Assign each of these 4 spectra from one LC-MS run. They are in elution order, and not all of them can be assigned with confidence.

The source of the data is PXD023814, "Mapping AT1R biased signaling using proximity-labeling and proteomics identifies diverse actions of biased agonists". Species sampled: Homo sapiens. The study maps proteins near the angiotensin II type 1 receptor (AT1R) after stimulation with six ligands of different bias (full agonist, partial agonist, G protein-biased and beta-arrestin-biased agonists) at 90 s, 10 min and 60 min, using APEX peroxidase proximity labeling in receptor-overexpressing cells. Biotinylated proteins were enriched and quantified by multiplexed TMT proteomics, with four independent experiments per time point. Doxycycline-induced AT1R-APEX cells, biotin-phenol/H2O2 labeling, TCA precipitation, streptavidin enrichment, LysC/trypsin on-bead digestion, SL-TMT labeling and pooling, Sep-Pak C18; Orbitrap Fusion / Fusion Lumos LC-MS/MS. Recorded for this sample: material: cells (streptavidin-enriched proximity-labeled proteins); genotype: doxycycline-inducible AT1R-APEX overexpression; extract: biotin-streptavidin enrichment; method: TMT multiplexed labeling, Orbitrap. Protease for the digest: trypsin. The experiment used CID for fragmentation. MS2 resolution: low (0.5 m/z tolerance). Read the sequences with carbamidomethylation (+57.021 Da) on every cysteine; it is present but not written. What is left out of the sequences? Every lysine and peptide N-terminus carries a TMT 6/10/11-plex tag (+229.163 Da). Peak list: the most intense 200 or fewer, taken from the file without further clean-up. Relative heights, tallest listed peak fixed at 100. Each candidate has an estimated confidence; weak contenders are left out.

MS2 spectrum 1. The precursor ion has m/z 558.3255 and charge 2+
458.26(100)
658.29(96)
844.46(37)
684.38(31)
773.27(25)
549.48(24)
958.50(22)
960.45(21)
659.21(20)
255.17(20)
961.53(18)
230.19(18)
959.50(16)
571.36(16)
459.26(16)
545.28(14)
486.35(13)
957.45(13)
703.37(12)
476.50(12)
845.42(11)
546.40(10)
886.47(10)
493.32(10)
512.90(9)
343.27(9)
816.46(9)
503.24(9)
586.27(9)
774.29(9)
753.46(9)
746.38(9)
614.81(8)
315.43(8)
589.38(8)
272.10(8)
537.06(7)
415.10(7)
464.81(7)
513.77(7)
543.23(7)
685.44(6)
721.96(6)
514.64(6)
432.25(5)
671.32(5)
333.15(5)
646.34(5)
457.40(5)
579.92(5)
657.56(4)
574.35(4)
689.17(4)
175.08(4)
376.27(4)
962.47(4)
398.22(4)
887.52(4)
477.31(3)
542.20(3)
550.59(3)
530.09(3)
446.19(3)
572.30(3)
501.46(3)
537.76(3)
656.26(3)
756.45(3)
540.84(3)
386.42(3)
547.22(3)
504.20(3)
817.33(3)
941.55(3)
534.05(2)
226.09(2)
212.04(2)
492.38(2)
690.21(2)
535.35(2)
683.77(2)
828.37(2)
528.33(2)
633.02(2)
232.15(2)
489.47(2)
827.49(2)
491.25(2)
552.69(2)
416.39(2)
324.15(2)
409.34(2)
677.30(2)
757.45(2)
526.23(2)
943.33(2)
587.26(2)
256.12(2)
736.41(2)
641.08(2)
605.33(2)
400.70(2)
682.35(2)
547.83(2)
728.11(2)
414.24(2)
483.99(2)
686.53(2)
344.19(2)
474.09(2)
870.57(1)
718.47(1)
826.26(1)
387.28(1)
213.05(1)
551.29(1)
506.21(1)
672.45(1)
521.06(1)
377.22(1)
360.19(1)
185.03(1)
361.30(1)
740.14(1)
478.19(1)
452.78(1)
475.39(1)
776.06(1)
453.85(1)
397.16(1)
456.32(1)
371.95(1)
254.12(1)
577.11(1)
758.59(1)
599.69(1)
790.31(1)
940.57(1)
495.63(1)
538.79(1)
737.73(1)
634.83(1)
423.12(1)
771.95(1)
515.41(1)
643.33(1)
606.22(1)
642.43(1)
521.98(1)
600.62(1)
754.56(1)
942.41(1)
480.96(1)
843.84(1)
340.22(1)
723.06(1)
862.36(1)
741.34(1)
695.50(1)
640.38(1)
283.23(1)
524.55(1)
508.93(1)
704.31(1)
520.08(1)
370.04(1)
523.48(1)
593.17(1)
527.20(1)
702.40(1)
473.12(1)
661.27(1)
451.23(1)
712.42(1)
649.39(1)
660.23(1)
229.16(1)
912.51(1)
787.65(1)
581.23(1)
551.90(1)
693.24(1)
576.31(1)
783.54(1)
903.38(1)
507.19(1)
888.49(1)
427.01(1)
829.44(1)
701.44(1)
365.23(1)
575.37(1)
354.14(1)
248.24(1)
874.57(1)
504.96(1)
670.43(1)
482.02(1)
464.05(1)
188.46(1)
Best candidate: LDIICPR
Assignment confidence: moderate, 65%
Lower-ranked matches: LDLLCPR (very weak, 30%)
Fragment assignments for the leading candidate: 175.08: y1; 272.10: y2; 432.25: y3; 545.28: y4; 658.29: y5; 773.27: y6; 343.27: b1; 458.26: b2; 571.36: b3; 684.38: b4; 844.46: b5; 941.55: b6; 255.17: y2-NH3; 816.46: a5; 549.48: precursor-H2O 2+; 459.26: b2 isotope; 572.30: b3 isotope; 659.21: y5 isotope; 685.44: b4 isotope; 774.29: y6 isotope; 845.42: b5 isotope; 942.41: b6 isotope

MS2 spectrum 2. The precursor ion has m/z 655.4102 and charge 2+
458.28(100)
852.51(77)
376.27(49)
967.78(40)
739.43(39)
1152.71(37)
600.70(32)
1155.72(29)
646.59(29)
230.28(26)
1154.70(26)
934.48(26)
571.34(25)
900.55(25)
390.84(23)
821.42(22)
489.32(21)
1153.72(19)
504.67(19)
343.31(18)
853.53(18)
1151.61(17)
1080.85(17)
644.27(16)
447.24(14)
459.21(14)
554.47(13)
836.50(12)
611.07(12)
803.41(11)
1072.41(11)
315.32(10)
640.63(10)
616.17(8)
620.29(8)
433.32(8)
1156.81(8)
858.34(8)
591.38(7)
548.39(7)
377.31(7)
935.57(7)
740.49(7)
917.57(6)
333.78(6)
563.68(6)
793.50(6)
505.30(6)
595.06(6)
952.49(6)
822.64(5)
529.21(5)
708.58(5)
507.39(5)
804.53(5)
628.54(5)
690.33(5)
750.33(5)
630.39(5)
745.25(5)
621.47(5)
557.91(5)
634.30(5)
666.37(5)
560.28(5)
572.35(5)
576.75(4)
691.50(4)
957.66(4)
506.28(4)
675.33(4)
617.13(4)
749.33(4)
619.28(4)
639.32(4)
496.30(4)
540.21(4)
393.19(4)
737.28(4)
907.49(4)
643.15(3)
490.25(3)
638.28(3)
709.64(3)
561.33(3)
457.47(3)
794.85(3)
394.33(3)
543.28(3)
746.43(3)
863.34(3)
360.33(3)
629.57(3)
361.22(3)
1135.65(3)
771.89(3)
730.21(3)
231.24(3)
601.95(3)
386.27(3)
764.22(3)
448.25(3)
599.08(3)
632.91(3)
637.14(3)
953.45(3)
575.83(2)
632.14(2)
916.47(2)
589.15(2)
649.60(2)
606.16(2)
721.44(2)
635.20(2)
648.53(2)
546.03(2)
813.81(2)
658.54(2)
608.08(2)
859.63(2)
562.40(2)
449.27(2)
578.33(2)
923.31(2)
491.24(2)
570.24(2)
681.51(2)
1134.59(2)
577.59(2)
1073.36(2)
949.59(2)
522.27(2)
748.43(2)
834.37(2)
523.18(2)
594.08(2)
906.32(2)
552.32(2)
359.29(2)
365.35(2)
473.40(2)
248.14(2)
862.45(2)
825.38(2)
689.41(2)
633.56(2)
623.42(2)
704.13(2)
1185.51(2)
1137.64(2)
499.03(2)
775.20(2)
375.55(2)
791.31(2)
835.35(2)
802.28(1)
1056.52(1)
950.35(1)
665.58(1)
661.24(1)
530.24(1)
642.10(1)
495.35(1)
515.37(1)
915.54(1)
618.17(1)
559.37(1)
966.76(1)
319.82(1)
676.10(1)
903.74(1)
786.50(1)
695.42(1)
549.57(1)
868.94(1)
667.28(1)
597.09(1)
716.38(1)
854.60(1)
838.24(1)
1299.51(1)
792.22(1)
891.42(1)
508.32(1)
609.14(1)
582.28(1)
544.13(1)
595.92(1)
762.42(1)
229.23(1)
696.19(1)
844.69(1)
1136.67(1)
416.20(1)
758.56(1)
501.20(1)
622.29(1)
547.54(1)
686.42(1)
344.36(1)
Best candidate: LDLSYIK
Assignment confidence: strong, 90%
Mass error: -0.0 ppm
Share of listed intensity explained: 40%
Protein: Tyrosine-protein phosphatase non-receptor type 13 (PTPN13, Q12923)
Taxon: Homo sapiens
Order not fixed by the main ion series: S4-Y5
Fragment assignments: 376.27: y1; 489.32: y2; 739.43: y4; 852.51: y5; 967.78: y6; 343.31: b1; 458.28: b2; 571.34: b3; 821.42: b5; 934.48: b6; 721.44: y4-H2O; 803.41: b5-H2O; 916.47: b6-H2O; 315.32: a1; 543.28: a3; 646.59: precursor-H2O 2+; 377.31: y1 isotope; 459.21: b2 isotope; 490.25: y2 isotope; 572.35: b3 isotope; 740.49: y4 isotope; 804.53: b5-H2O isotope; 853.53: y5 isotope; 935.57: b6 isotope

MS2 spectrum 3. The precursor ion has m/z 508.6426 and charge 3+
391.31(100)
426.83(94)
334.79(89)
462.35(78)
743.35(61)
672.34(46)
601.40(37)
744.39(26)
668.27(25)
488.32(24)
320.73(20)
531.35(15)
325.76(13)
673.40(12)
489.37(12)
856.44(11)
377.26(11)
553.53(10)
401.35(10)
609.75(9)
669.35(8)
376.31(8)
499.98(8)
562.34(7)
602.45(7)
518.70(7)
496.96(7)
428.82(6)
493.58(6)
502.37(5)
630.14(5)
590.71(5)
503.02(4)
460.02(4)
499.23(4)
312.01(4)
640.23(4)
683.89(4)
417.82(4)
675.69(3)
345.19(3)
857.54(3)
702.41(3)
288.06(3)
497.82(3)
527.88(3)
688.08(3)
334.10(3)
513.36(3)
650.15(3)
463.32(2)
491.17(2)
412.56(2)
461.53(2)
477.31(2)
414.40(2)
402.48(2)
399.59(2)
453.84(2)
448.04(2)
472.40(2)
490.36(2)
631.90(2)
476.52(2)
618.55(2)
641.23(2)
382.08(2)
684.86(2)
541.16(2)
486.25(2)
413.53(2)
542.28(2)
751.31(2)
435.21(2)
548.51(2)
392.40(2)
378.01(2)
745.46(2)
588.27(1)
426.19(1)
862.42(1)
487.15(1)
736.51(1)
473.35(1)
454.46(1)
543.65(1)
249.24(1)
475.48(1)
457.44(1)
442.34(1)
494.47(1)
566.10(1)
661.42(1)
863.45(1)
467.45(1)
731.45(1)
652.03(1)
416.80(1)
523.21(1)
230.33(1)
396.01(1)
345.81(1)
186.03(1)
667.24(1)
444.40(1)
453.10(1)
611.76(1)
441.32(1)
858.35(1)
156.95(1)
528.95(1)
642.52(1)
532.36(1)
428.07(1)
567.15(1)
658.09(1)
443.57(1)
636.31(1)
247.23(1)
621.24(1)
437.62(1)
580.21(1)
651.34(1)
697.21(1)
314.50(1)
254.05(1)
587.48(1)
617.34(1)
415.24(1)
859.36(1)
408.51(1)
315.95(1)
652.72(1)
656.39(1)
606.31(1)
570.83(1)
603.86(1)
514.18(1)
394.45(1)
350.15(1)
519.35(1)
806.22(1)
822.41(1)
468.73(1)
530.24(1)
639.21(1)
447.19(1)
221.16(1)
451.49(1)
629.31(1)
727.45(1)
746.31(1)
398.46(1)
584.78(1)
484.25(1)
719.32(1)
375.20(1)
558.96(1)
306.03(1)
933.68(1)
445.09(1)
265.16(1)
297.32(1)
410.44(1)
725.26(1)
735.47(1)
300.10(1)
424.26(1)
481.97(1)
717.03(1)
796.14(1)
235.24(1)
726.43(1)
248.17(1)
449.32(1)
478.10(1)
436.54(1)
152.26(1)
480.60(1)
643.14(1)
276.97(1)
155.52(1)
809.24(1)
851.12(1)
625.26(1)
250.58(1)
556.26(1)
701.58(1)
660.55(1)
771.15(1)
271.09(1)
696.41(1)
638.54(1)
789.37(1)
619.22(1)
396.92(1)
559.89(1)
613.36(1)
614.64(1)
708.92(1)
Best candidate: DVSHLAALSLLR
Assignment confidence: very strong, 99%
Mass error: +1.7 ppm
Share of listed intensity explained: 68%
Protein: NHS-like protein 2 (NHSL2, Q5HYW2)
Taxon: Homo sapiens
Order not fixed by the main ion series: V2-S3, L11-R12
Fragment assignments: 288.06: y2; 401.35: y3; 488.32: y4; 601.40: y5; 672.34: y6; 743.35: y7; 856.44: y8; 428.82: y8 2+; 345.19: b1; 531.35: b3; 668.27: b4; 334.79: b4 2+; 391.31: b5 2+; 426.83: b6 2+; 462.35: b7 2+; 562.34: b9 2+; 553.53: b9-H2O 2+; 609.75: b10-H2O 2+; 402.48: y3 isotope; 532.36: b3 isotope; 602.45: y5 isotope; 669.35: b4 isotope; 673.40: y6 isotope; 744.39: y7 isotope; 857.54: y8 isotope

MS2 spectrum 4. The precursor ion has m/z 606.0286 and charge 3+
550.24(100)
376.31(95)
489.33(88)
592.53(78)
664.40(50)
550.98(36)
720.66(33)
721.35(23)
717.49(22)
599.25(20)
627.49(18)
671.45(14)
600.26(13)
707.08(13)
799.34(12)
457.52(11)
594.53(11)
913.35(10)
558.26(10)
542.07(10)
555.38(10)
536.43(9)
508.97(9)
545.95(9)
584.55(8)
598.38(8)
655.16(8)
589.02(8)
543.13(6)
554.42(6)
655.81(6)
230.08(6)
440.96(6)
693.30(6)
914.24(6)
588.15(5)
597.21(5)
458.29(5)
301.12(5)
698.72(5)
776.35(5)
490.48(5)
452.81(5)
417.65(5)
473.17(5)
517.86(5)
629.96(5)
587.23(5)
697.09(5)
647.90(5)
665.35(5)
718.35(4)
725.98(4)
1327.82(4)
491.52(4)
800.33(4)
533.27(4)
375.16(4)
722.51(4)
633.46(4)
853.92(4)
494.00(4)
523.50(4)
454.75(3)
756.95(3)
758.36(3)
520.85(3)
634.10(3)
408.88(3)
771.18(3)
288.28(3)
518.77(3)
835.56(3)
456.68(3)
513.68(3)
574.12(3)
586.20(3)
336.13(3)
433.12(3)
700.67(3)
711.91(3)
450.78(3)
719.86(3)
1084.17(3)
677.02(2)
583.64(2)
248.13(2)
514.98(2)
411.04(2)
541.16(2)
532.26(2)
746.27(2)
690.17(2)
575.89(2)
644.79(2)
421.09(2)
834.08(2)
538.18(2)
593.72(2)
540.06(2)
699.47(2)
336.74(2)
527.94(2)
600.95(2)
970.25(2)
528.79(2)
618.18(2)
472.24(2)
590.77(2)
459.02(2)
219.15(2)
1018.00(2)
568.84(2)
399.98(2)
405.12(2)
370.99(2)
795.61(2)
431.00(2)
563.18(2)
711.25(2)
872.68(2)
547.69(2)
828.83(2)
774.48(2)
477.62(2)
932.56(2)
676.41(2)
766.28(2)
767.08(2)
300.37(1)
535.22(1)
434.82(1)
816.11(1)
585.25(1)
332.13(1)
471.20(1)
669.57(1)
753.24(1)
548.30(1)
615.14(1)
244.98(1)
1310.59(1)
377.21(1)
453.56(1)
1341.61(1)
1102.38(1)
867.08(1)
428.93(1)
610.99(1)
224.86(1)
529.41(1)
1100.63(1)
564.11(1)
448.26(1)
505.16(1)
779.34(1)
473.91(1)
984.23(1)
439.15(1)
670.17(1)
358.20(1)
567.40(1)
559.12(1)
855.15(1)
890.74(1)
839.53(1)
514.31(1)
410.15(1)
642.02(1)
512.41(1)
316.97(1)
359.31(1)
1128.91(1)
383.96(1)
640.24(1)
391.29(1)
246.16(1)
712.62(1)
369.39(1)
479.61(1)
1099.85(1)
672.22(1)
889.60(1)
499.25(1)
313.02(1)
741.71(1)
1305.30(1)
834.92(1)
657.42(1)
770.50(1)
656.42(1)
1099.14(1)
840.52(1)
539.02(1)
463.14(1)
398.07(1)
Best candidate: NTLLQNWLDIK
Assignment confidence: very strong, 99%
Mass error: -1.1 ppm
Share of listed intensity explained: 43%
Protein: Inactive tyrosine-protein kinase PEAK1 (PEAK1, Q9H792)
Taxon: Homo sapiens
Order not fixed by the main ion series: N1-L3, L8-D9
Fragment assignments: 376.31: y1; 489.33: y2; 717.49: y4; 629.96: y8 2+; 558.26: b3; 671.45: b4; 799.34: b5; 913.35: b6; 457.52: b6 2+; 550.24: b7 2+; 1327.82: b9; 664.40: b9 2+; 720.66: b10 2+; 377.21: y1 isotope; 490.48: y2 isotope; 559.12: b3 isotope; 718.35: y4 isotope; 800.33: b5 isotope; 914.24: b6 isotope